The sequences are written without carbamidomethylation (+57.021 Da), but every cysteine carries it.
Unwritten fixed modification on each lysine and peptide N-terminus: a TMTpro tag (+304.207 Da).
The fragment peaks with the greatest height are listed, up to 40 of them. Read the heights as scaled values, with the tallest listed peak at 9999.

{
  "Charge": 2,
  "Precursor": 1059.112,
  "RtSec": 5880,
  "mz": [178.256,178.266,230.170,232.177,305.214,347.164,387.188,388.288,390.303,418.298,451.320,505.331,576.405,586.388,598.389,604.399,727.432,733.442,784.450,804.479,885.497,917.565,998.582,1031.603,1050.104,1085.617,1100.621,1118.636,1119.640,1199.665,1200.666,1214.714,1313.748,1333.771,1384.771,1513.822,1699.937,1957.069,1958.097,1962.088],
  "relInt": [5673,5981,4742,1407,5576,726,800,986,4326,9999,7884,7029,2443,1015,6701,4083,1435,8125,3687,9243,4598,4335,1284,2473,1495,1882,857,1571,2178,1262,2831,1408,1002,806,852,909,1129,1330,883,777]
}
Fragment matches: y1 +K 451.32, y2 +F 598.39, y3 +E 727.43, y4 +G 784.45, y5 +T 885.50, y6 +L 998.58, y7 +S 1085.62, y8 +N 1199.67, b1 +L 418.30, b2 +S 505.33, b3 +V 604.40, b4 +E 733.44, b5 +A 804.48, b6 +L 917.57, b7 +N 1031.60, b8 +S 1118.64, b3-H2O 586.39, b8-H2O 1100.62, a1 390.30, a3 576.41, p-NH3++ 1050.10, internal SVEA 387.19, tag ion 305.21, b8 13C 1119.64, y8 13C 1200.67
Leading candidate: LSVEALNSLTGEFK at M+1
Posterior probability: 0.90
Other contenders: nothing close
Mods: only the fixed ones; Explained intensity: 77%; Source protein: Creatine kinase M-type (Ckm, P07310); Location: 157-170; Taxon: Mus musculus; Precursor neutral mass: 2116.209 Da (M+1 peak)

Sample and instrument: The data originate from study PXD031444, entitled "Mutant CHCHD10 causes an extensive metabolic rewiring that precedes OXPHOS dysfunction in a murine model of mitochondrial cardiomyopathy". The material is from Mus musculus. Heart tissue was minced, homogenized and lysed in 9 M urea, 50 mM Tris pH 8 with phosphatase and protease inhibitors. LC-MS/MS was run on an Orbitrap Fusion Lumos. Protein cleavage by trypsin. Peptides were fragmented with HCD and the spectra were recorded on Orbitrap Fusion Lumos.